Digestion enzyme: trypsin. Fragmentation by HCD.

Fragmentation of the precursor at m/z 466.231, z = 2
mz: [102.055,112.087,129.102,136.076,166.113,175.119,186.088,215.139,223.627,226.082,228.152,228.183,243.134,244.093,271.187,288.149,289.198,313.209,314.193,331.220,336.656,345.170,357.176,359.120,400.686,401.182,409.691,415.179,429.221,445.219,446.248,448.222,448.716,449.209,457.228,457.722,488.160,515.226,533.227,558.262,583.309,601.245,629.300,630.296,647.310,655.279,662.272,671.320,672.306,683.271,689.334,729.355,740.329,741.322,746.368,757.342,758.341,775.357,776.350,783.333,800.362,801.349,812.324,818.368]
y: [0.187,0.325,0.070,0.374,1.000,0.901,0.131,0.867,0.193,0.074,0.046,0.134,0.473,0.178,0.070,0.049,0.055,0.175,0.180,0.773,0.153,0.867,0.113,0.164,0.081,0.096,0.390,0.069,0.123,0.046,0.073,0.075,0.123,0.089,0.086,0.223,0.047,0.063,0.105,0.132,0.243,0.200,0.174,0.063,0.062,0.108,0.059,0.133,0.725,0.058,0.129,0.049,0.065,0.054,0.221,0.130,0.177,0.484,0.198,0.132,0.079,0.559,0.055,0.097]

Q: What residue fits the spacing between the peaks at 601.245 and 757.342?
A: Observed 156.097, residue mass 156.101, matched to arginine (R).

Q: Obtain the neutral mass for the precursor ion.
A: Neutral mass: 930.447 Da; formula: (m/z − 1.00728) × 2.

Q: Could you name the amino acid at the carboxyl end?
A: R, arginine.

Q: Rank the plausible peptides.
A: LENEDRR [confident]

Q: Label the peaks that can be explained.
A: imm E 102.055 | imm R-NH3 112.087 | y1 175.119 | a2 215.139 | EN-H2O internal 226.082 | b2 243.134 | EN internal 244.093 | y4++ 288.149 | y2-H2O 313.209 | y2-NH3 314.193 | y2 331.220 | y5-NH3++ 336.656 | y5++ 345.170 | b3 357.176 | NED internal 359.120 | y6-H2O++ 400.686 | y6-NH3++ 401.182 | y6++ 409.691 | y3-NH3 429.221 | y3 446.248 | parent-H2O++ 457.228 | parent-NH3++ 457.722 | ENED internal 488.160 | y4-NH3 558.262 | b5 601.245 | y5-H2O 671.320 | y5-NH3 672.306 | y5 689.334 | a6 729.355 | b6-NH3 740.329 | b6 757.342 | y6-H2O 800.362 | y6-NH3 801.349 | y6 818.368

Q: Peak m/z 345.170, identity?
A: m/z 345.170, ion y5++, the last 5 residues (NEDRR), charge 2+.

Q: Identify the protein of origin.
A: Alpha-1-antitrypsin (SERPINA1, P01009), residues 300 to 306.

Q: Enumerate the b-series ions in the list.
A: b2, b3, b5 and b6.